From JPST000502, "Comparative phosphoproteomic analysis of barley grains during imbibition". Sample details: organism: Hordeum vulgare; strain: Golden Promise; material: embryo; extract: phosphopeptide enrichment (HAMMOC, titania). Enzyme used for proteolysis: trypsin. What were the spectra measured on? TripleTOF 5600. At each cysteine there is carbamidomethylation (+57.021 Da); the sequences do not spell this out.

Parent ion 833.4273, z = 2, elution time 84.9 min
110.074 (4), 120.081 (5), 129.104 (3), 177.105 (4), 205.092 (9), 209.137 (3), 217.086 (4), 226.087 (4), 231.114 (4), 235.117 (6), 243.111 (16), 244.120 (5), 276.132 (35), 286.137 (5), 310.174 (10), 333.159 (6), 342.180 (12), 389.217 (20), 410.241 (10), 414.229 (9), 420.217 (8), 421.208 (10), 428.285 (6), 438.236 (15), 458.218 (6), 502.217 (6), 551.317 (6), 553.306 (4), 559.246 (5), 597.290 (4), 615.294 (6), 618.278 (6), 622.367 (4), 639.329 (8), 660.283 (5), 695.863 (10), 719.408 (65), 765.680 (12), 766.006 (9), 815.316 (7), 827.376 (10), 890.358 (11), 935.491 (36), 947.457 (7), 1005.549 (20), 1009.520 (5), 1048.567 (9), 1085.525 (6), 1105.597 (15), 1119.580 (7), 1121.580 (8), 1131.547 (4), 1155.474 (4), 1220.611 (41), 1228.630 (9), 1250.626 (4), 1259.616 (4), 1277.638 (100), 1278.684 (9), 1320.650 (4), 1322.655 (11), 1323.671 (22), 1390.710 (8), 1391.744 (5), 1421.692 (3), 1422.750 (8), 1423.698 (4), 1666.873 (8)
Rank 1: GFAIGN[Deamidated]GLTDPAIQYK (99%)
Molecular formula: C76H116N18O24
Backbone bonds with an ion: 11 of 15
Observed mass: 1664.840 Da
Residues whose order the peaks leave open: G1-A3, T9-D10, Y15-K16
Fragment ions: 120.081 is Imm-F, 177.105 is a2, 276.132 is b3, 310.174 is y2, 389.217 is b4, 410.241 is internal PAIQ, 421.208 is y3-NH3, 438.236 is y3, 551.317 is y4, 553.306 is y10^2, 618.278 is b7, 622.367 is y5, 639.329 is y12^2, 695.863 is y13^2, 719.408 is y6, 935.491 is y8, 947.457 is b10, 1048.567 is y9, 1105.597 is y10, 1220.611 is y11, 1228.630 is b13, 1259.616 is y12-H2O, 1277.638 is y12, 1390.710 is y13